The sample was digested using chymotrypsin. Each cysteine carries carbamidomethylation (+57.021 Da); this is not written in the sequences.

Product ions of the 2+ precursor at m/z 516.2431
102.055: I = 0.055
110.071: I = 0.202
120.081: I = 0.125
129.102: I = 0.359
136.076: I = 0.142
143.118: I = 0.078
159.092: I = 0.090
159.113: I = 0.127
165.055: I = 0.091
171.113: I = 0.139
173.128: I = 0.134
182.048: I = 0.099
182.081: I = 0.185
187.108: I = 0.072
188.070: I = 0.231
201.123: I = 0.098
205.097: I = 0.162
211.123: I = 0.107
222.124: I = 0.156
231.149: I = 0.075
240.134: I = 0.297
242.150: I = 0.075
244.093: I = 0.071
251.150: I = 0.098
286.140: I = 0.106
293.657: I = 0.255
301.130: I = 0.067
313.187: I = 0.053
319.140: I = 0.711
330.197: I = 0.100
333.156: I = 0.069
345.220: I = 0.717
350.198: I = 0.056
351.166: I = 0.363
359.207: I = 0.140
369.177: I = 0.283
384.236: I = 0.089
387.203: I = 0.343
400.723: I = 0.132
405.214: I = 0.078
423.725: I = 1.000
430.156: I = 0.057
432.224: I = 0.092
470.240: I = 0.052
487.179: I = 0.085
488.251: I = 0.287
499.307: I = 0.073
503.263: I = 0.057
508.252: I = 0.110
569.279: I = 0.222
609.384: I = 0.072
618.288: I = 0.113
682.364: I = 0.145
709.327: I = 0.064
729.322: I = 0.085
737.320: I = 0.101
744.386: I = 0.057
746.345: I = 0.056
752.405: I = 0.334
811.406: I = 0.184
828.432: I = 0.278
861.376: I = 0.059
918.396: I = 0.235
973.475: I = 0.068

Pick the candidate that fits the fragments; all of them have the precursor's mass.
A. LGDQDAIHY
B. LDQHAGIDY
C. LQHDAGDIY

Answer: A, LGDQDAIHY. Matched b and y ion counts: 10 for A, 2 for B and 4 for C.

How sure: 99%
Annotation: 110.07 is H immonium | 136.08 is Y immonium | 143.12 is a2 | 171.11 is b2 | 182.08 is y1 | 286.14 is b3 | 301.13 is y2-18 | 319.14 is y2 | 430.16 is internal DQDA | 432.22 is y3 | 503.26 is y4 | 618.29 is y5 | 729.32 is y6-17 | 746.35 is y6 | 861.38 is y7 | 918.40 is y8